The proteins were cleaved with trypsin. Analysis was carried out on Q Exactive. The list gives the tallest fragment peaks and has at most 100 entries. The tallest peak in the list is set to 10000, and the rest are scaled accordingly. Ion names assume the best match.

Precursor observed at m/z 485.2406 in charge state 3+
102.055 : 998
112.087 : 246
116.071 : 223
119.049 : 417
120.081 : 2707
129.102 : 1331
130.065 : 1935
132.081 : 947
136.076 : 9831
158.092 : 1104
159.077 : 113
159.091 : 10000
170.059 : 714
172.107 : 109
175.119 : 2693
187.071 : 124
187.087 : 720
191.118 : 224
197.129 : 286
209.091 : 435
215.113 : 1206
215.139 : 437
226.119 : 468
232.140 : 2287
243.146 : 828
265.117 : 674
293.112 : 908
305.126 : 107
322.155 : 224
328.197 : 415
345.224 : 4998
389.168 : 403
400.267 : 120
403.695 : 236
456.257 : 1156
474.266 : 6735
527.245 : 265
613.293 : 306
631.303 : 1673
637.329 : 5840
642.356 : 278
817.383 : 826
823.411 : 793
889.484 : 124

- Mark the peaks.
  175.119 [y1], 232.140 [y2], 345.224 [y3], 474.266 [y4], 637.329 [y5], 823.411 [y6], 243.146 [b2], 631.303 [b6], 817.383 [b7], 158.092 [y1-17], 215.113 [y2-17], 328.197 [y3-17], 456.257 [y4-18], 403.695 [y6-17^2+], 226.119 [b2-17], 613.293 [b6-18], 159.077 [internal TG], 187.071 [internal GE], 265.117 [internal YE-28], 293.112 [internal YE], 389.168 [internal TTGE], 102.055 [E immonium], 112.087 [R-17 immonium], 136.076 [Y immonium], 159.091 [W immonium]

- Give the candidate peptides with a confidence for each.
  NKTTGEWYEIGR (0.98)